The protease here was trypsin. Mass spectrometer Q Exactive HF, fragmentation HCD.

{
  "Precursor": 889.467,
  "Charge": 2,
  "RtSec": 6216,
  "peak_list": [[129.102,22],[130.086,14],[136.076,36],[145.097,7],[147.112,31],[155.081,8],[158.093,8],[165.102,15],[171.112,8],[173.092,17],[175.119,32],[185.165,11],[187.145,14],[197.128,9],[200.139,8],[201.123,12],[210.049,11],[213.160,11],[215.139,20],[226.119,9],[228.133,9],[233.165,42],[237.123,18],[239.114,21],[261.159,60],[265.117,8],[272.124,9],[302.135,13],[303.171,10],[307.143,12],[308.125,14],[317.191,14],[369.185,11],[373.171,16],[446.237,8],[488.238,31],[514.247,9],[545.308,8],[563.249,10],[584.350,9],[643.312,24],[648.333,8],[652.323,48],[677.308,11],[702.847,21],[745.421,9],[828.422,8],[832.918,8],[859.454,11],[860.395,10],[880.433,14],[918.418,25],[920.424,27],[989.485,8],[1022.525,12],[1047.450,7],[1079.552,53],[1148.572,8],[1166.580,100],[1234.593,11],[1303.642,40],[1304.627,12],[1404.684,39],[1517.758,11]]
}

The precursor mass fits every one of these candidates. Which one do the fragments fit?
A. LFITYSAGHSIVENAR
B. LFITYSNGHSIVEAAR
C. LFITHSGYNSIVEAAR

C, which is LFITHSGYNSIVEAAR. Count the b and y ions that match: 8 for A, 12 for B and 16 for C.

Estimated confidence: 99%
Explained peaks: Imm-Y at 136.076, y1-NH3 at 158.093, y1 at 175.119, int(IV-CO) at 185.165, int(IT-CO) at 187.145, int(IT-H2O) at 197.128, int(SI) at 201.123, int(IV) at 213.160, int(IT) at 215.139, a2 at 233.165, int(TH) at 239.114, b2 at 261.159, int(EAA) at 272.124, int(SGY) at 308.125, y3 at 317.191, y4 at 446.237, y5 at 545.308, y12-H2O++ at 643.312, y12++ at 652.323, y13++ at 702.847, y7 at 745.421, y15++ at 832.918, y8 at 859.454, y9 at 1022.525, y10 at 1079.552, y11-H2O at 1148.572, y11 at 1166.580, y12 at 1303.642, y13 at 1404.684, y14 at 1517.758